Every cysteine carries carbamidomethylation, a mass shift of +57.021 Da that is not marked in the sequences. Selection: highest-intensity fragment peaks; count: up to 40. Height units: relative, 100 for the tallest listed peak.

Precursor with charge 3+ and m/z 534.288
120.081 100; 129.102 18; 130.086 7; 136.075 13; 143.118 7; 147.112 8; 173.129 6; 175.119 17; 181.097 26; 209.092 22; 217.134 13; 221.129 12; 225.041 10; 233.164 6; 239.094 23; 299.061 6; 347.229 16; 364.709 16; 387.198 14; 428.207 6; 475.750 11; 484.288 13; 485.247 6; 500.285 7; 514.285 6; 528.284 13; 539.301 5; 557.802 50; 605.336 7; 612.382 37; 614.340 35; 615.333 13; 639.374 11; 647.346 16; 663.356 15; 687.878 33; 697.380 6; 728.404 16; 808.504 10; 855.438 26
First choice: EPFLSR[Dimethyl]DPFHSLK [probable, 85%]
Molecular formula: C75H113N19O20
Matched intensity: 61%
Protein match: Regulation of nuclear pre-mRNA domain-containing protein 2 (RPRD2, Q5VT52)
Protein positions: 1425-1437
Taxon: Homo sapiens
Stretches of unproven order: E1-P2, R6-D7, P8-F9, S11-L12
Ions assigned:
- imm(F), 120.08
- y9++, 557.80
- y10++, 614.34
- y11++, 687.88
- b7-H2O+, 855.44
- b2-H2O+, 209.09
- y1-H2O+, 129.10
- y3+, 347.23
- y6+, 728.40
- y6++, 364.71
- internal SR[Dimethyl]D, 387.20
- precursor-H2O+++, 528.28
- y4+, 484.29
- y1+, 147.11
- y1-NH3+, 130.09
- internal LSR[Dimethyl]D, 500.29
- y10-H2O++, 605.34
- y8++, 514.29
- internal FHSL, 485.25

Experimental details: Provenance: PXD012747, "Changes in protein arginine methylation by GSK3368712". In terms of species, the sample is from Homo sapiens. Urea lysis, reduction, alkylation, trypsin digestion, C18 desalting; immunoaffinity enrichment (MethylScan) with mono-methyl, asymmetric and symmetric dimethyl arginine motif antibodies; STAGE tip cleanup, secondary trypsin digest; label-free LC-MS/MS on Orbitrap Fusion Lumos. The enzyme used for digestion was trypsin. The method of fragmentation was HCD.